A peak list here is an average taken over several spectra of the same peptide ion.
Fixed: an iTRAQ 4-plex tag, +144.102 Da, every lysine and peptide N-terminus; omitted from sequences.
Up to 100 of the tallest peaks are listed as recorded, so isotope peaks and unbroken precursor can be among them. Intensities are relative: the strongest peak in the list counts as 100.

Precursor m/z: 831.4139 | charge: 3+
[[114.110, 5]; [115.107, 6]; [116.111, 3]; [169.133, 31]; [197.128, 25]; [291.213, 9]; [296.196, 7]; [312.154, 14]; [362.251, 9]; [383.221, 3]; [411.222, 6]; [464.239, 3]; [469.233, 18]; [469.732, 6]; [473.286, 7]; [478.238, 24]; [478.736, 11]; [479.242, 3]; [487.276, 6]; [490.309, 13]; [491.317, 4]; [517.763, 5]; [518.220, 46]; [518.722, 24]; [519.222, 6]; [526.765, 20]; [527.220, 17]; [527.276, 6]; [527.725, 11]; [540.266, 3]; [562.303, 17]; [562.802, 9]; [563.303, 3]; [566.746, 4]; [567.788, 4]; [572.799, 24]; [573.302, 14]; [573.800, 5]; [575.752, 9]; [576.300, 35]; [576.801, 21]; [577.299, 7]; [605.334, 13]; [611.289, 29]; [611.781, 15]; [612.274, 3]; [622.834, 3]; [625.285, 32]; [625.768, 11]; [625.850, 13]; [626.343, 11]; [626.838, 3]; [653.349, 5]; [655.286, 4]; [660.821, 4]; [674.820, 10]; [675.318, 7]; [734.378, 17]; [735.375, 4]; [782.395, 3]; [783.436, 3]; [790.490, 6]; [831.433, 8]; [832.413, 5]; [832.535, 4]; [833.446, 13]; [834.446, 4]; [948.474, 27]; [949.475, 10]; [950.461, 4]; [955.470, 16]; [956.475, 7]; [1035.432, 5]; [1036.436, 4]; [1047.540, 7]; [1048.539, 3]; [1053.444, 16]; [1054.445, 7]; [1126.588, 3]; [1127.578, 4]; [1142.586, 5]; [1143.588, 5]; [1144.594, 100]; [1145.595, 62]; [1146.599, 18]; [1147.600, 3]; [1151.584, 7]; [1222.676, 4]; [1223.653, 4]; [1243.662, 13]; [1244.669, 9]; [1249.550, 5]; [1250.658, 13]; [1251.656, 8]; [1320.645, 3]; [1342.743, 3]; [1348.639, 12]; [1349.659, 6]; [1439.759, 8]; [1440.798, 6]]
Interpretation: GREPS[+79.9663]SSQPVVPVDVEDQAK (85%) / GREPSS[+79.9663]SQPVVPVDVEDQAK (10%)
Modified residues: phosphorylation on S5 | Formula: C97[13C]6H171N28[15N]2O39P | Monoisotopic mass: 2491.2199 Da | Source protein: Pre-B-cell leukemia transcription factor-interacting protein 1 (Pbxip1, Q3TVI8) | Organism: Mus musculus
What each peak is (top candidate):
tag reporter: 114.110
tag reporter: 115.107
tag reporter: 116.111
internal PV-CO: 169.133
internal PV: 197.128
y1: 291.213
internal PVV: 296.196
internal PVD: 312.154
y2: 362.251
internal VPVD: 411.222
y3-NH3: 473.286
b8-H3PO4++: 478.238
b8-H3PO4++ isotope: 478.736
b8-H3PO4++ 2nd isotope: 479.242
b3: 487.276
y3: 490.309
y3 isotope: 491.317
b8-H2O++: 518.220
b8-H2O++ isotope: 518.722
b8-H2O++ 2nd isotope: 519.222
b9-H3PO4++: 526.765
b8++: 527.220
b9-H3PO4++ isotope: 527.276
b8++ isotope: 527.725
internal PVDVE: 540.266
b9-H2O++: 566.746
y9++: 572.799
y9++ isotope: 573.302
y9++ 2nd isotope: 573.800
b9++: 575.752
b10-H3PO4++: 576.300
b10-H3PO4++ isotope: 576.801
b10-H3PO4++ 2nd isotope: 577.299
y4: 605.334
b10++: 625.285
b5-H3PO4: 653.349
internal PVDVED: 655.286
b11++: 674.820
b11++ isotope: 675.318
y5: 734.378
y5 isotope: 735.375
y6: 833.446
y6 isotope: 834.446
y7: 948.474
y7 isotope: 949.475
b8-H3PO4: 955.470
b8-H3PO4 isotope: 956.475
b8-H2O: 1035.432
b8-H2O isotope: 1036.436
y8: 1047.540
y8 isotope: 1048.539
b8: 1053.444
b8 isotope: 1054.445
y9-H2O: 1126.588
y9-NH3: 1127.578
y9: 1144.594
y9 isotope: 1145.595
y9 2nd isotope: 1146.599
y9 3rd isotope: 1147.600
b10-H3PO4: 1151.584
y10: 1243.662
y10 isotope: 1244.669
b10: 1249.550
b11-H3PO4: 1250.658
b11-H3PO4 isotope: 1251.656
a11: 1320.645
y11: 1342.743
b11: 1348.639
b11 isotope: 1349.659

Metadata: Sample organism: Mus musculus. Fragmentation method: HCD.